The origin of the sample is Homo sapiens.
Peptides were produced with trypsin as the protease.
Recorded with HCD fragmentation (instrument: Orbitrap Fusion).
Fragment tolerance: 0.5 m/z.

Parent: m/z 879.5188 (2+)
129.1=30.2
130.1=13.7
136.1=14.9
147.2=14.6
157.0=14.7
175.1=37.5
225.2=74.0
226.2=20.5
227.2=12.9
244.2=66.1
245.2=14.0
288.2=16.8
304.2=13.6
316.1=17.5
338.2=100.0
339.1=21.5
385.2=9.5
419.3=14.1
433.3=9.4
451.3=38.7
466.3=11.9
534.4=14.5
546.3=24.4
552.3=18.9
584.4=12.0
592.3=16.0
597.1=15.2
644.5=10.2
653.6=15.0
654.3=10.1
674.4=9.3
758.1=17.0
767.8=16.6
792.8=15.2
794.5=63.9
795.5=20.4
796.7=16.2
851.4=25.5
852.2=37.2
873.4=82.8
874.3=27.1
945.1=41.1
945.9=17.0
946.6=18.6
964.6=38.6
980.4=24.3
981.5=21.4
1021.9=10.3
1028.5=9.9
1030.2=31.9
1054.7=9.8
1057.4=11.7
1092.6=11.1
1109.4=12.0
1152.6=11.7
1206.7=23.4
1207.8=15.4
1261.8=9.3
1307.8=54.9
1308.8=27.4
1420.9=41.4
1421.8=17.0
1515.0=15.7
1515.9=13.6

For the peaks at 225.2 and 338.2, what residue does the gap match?
Taking the difference yields 113.0, in agreement with leucine or isoleucine (L/I), residue mass 113.1.

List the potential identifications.
SHIITGNKIPLSGPVPK
Estimated confidence: confident, 99%

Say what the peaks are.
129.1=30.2 [y1-H2O]
130.1=13.7 [none]
136.1=14.9 [none]
147.2=14.6 [y1]
157.0=14.7 [none]
175.1=37.5 [none]
225.2=74.0 [b2]
226.2=20.5 [none]
227.2=12.9 [none]
244.2=66.1 [y2]
245.2=14.0 [none]
288.2=16.8 [none]
304.2=13.6 [none]
316.1=17.5 [none]
338.2=100.0 [b3]
339.1=21.5 [none]
385.2=9.5 [none]
419.3=14.1 [none]
433.3=9.4 [b4-H2O]
451.3=38.7 [b4]
466.3=11.9 [none]
534.4=14.5 [b5-H2O]
546.3=24.4 [none]
552.3=18.9 [b5]
584.4=12.0 [y6]
592.3=16.0 [none]
597.1=15.2 [none]
644.5=10.2 [none]
653.6=15.0 [none]
654.3=10.1 [y13²⁺]
674.4=9.3 [none]
758.1=17.0 [b15²⁺]
767.8=16.6 [none]
792.8=15.2 [none]
794.5=63.9 [y8]
795.5=20.4 [y8 iso1]
796.7=16.2 [none]
851.4=25.5 [b8]
852.2=37.2 [none]
873.4=82.8 [none]
874.3=27.1 [none]
945.1=41.1 [none]
945.9=17.0 [none]
946.6=18.6 [b9-H2O]
964.6=38.6 [b9]
980.4=24.3 [none]
981.5=21.4 [none]
1021.9=10.3 [none]
1028.5=9.9 [none]
1030.2=31.9 [none]
1054.7=9.8 [none]
1057.4=11.7 [none]
1092.6=11.1 [none]
1109.4=12.0 [none]
1152.6=11.7 [none]
1206.7=23.4 [y12]
1207.8=15.4 [y12 iso1]
1261.8=9.3 [b12]
1307.8=54.9 [y13]
1308.8=27.4 [y13 iso1]
1420.9=41.4 [y14]
1421.8=17.0 [y14 iso1]
1515.0=15.7 [b15]
1515.9=13.6 [none]